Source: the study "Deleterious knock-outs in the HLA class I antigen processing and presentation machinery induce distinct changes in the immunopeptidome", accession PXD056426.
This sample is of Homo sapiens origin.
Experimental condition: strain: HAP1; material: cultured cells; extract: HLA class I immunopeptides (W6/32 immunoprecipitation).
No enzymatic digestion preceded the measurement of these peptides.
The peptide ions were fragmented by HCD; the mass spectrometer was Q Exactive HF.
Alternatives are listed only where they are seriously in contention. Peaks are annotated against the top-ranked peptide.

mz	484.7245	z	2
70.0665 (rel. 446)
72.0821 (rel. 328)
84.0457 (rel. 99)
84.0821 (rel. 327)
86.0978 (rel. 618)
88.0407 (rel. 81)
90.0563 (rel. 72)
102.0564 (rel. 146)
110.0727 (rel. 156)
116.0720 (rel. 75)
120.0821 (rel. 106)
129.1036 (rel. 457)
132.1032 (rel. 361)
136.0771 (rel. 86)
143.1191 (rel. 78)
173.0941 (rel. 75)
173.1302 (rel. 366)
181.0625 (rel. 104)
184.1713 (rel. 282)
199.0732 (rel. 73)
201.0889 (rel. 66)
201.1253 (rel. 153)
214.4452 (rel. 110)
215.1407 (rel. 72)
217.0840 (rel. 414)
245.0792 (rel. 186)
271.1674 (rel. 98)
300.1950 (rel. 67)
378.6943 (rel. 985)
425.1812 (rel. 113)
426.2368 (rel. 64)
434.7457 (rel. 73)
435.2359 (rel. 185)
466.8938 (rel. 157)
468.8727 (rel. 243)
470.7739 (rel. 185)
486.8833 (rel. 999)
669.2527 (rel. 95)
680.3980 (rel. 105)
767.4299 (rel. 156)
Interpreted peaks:
- 70.0665: imm(P)
- 84.0457: imm(E-H2O)
- 86.0978: imm(L/I)
- 88.0407: a(1)
- 102.0564: imm(E)
- 110.0727: imm(H)
- 132.1032: y(1)
- 217.0840: a(2)
- 245.0792: b(2)
- 300.1950: y(3)
- 425.1812: int EGHT
- 669.2527: b(6)
Suggested sequence: DEEGHTPAL
Match confidence: highly likely
Runners-up: none found
PTMs: none
Formula: C40H61N11O17
Monoisotopic mass: 967.4247 Da
Precursor error: +10.1 ppm
Bond coverage: 3 of 8
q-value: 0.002
Protein's organism: Homo sapiens
Observed mass: 967.434 Da
Order taken from the database: D1-E2, E3-T6, P7-A8